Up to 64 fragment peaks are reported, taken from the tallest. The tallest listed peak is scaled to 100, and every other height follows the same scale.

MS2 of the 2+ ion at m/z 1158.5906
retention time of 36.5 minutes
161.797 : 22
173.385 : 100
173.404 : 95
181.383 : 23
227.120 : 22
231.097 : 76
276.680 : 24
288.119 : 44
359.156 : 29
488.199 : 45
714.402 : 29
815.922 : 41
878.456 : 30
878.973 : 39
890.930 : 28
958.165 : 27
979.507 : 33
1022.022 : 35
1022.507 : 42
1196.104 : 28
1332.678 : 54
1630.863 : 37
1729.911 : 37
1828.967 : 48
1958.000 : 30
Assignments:
y2 231.097
b18 1828.967
y5 488.199
y3 288.119
b16 2+ 815.922
b17 1729.911
y20 2+ 1022.022
b19 2+ 979.507
y4 359.156
Call: TTAPPNLVLGHEITGEVVEAGPD, 0.90
Explained intensity: 38% | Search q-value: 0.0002 | Protein: Glutathione-independent formaldehyde dehydrogenase (fdhA, A0A0D8FW21) | Measured neutral mass: 2315.167 Da | Residues whose order the peaks leave open: T1-A3, P4-E16, P22-D23

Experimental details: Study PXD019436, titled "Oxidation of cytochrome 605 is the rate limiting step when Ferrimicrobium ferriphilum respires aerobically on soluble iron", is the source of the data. Species sampled: Ferrimicrobium acidiphilum DSM 19497. Conditions of this sample: run type: fraction series; strain: DSM 19497; material: cells; fraction: basic reverse phase fraction 07. The digesting enzyme was trypsin. Fragmentation: HCD; instrument: Orbitrap Fusion.